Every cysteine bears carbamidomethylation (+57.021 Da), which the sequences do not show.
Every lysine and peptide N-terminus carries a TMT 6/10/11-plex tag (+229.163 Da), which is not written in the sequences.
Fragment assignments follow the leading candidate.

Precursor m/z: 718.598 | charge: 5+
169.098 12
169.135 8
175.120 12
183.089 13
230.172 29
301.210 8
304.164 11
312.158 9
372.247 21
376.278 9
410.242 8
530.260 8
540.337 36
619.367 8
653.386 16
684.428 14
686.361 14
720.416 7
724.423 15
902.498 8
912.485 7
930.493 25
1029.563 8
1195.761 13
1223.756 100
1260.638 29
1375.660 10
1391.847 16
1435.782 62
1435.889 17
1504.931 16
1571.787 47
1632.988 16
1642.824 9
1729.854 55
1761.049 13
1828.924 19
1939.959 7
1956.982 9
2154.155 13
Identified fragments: y1 +R (175.120) | y2 +E (304.164) | y4 +PE (530.260) | y5 +R (686.361) | y11 (1260.638) | y12 +D (1375.660) | y14 +PV (1571.787) | y15 +A (1642.824) | y16 +S (1729.854) | y17 +V (1828.924) | y18 +Q (1956.982) | b1 +A (301.210) | b2 +A (372.247) | b4 +PA (540.337) | b5 +P(ox) (653.386) | b6 +A (724.423) | b9 +AAK (1223.756) | b11 +PA (1391.847) | b12 +L (1504.931) | b13 +Q (1632.988) | b14 +Q (1761.049) | y18-NH3 (1939.959) | a9 (1195.761) | AP internal (169.098) | PVD internal (312.158) | PALQ internal (410.242) | P(ox)AAAK internal (684.428) | intact tag (230.172)
Match: AAPAP(ox)AAAKPALQQVSAPVDFAALGDRPEER, probable
Mods: oxidation on P5
Molecular formula: C153[13C]8H260N42[15N]2O48
Calculated mass: 3587.9466 Da
Explained intensity: 76%
From protein: Dihydrolipoyllysine-residue succinyltransferase component of 2-oxoglutarate dehydrogenase complex (sucB, P52993)
Species: Cupriavidus necator

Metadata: The biological material was derived from Cupriavidus necator H16. Experimental condition: strain: H16; material: cells. Protease used: trypsin. Recorded on Q Exactive. Processing: isotope clusters collapsed and converted to charge 1; other peaks left as measured.